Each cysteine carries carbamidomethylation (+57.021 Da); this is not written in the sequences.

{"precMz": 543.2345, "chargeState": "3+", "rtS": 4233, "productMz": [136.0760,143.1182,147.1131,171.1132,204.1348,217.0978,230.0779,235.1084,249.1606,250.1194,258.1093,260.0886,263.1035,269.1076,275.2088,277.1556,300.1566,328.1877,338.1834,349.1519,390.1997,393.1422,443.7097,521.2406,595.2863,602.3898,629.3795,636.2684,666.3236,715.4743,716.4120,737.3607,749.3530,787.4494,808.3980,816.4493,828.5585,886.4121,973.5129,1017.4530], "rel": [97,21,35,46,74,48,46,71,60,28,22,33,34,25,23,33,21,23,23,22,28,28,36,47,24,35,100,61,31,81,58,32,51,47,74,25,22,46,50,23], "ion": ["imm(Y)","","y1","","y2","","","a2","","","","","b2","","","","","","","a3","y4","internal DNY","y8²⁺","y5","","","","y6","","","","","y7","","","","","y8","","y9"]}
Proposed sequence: FDNYAMHIDMGEGK [almost certain]
Mods: none
Formula: C70H102N18O23S2
Calculated mass: 1626.6807 Da
Precursor error: +0.6 ppm
Share of listed intensity explained: 39%
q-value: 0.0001
Protein: Putative dipeptidase (pepD2, D5RFX7)
Protein positions: 62-75
Organism: Fusobacterium nucleatum
Neutral mass: 1626.682 Da
Order not fixed by the main ion series: F1-D2, N3-A5, G11-E12
Further peaks fit a co-eluting peptide: LGEASPIFPR/2 at m/z 543.80, with 171.11 -> b2, 300.16 -> b3, 629.38 -> y5, 716.41 -> y6, 787.45 -> y7, 973.51 -> y9

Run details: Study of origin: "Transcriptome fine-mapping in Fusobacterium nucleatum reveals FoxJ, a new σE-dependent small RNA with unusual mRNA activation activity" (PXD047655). Source organism: Fusobacterium nucleatum subsp. nucleatum ATCC 23726. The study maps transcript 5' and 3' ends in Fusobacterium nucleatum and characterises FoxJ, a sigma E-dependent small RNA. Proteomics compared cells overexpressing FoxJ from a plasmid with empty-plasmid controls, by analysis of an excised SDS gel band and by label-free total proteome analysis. The sample: strain: ATCC 23726; material: cells; genome: NZ_CP028109.1. The proteins had been digested by trypsin. The measurements used Orbitrap Fusion as the mass spectrometer and HCD for fragmentation.